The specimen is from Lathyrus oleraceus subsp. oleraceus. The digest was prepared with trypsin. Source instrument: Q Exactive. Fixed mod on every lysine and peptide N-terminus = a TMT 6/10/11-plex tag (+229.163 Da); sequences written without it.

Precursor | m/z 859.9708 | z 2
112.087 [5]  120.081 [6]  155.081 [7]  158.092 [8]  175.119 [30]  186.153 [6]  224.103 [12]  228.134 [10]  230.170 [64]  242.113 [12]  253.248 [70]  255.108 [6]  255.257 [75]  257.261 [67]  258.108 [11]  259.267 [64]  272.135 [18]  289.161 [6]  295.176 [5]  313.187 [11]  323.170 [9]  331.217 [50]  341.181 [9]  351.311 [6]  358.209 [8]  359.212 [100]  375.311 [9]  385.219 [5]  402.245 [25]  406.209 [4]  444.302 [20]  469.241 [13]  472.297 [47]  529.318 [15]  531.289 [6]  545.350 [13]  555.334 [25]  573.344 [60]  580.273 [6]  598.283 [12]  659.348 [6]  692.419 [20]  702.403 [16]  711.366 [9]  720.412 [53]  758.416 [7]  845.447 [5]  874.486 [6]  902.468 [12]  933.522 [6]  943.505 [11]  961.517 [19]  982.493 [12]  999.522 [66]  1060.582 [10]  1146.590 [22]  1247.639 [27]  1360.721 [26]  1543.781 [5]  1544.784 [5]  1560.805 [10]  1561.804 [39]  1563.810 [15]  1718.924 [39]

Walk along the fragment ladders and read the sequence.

In neutral form, the 2+ precursor at m/z 859.9708 has a mass of 1717.927 Da.

y series, C-terminal end first, starting from the mass of water plus a proton (19.018):
y1 175.119: +156.101 = R
y2 289.161: +114.042 = N
y3 402.245: +113.084 = L/I
y4 531.289: +129.044 = E
y5 659.348: +128.059 = Q
y6 758.416: +99.068 = V
y7 845.447: +87.031 = S
y8 902.468: +57.021 = G
y9 999.522: +97.054 = P
y10 1146.590: +147.068 = F
y11 1247.639: +101.049 = T
y12 1360.721: +113.082 = L/I
Interval from the last y ion to the full peptide (MH+): 358.21 = E with the terminal +229.16

Take a proton (1.007) as the start and read the b series from the N-terminus:
b1 359.212: +358.205 = E with the terminal +229.16
b2 472.297: +113.085 = L/I
b3 573.344: +101.047 = T
b4 720.412: +147.068 = F
b6 874.486: +154.074 = a gap consistent with G + P
b7 961.517: +87.031 = S
b8 1060.582: +99.065 = V

So the match is ELTFPGSVQEINR, and its mass works out to 1717.920 Da. Note that the steps do not separate L from I.

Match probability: 0.99
Marked peaks: b1 = 359.212, y9 = 999.522, tag ion = 230.170, b3 = 573.344, b4 = 720.412, a1 = 331.217, b2 = 472.297, prec = 1718.924, y1 = 175.119, y11 = 1247.639, y12 = 1360.721, y3 = 402.245, b3-18 = 555.334, y10 = 1146.590, a2 = 444.302, a4 = 692.419, b7 = 961.517, y2-17 = 272.135, b4-18 = 702.403, a3 = 545.350, internal PGSVQ = 469.241, internal PGSVQE = 598.283, y8 = 902.468, y9-17 = 982.493, internal PGS-18 = 224.103, internal PGS = 242.113, b7-18 = 943.505, internal QE = 258.108, internal VQ = 228.134, b8 = 1060.582, internal PGSV = 341.181, y1-17 = 158.092, y6 = 758.416, internal PG = 155.081, b6 = 874.486, y5 = 659.348, a7 = 933.522, y2 = 289.161, y4 = 531.289, F immonium = 120.081, y7 = 845.447, y3-17 = 385.219, R-17 immonium = 112.087